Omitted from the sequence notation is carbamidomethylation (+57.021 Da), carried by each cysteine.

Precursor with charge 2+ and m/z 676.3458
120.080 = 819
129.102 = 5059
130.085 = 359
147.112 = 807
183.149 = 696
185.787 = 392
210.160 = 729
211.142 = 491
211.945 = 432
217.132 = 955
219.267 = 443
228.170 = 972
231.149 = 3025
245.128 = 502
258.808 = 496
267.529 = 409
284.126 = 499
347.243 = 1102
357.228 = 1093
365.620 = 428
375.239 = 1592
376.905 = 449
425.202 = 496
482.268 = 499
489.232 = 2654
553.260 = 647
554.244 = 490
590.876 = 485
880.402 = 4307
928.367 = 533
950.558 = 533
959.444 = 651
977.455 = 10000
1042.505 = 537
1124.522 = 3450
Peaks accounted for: F immonium 120.080; y1-H2O 129.102; y1-NH3 130.085; y1 147.112; b2-H2O 210.160; b2-NH3 211.142; int. FP-CO 217.132; b2 228.170; int. FP 245.128; a3 347.243; b3-H2O 357.228; b3 375.239; int. PPTE 425.202; y8²⁺ 489.232; y4 553.260; int. PPTEE 554.244; y7 880.402; y8-H2O 959.444; y8 977.455; y9 1124.522
Matches:
* KVFPPTEENYK (0.99)
PTMs: none | Chemical formula: C63H94N14O19 | Cleavages seen: 5 of 10 | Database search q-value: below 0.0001 | Protein: GldJ (gldJ, A5FJM9) | Protein positions: 116-126

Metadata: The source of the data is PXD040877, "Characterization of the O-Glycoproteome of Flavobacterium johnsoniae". Biological source: Flavobacterium johnsoniae UW101. Recorded for this sample: strain: UW101; extract: SDS-PAGE gel bands, trypsin digest. Proteins were proteolysed with trypsin. The spectra were recorded on Orbitrap Fusion Lumos.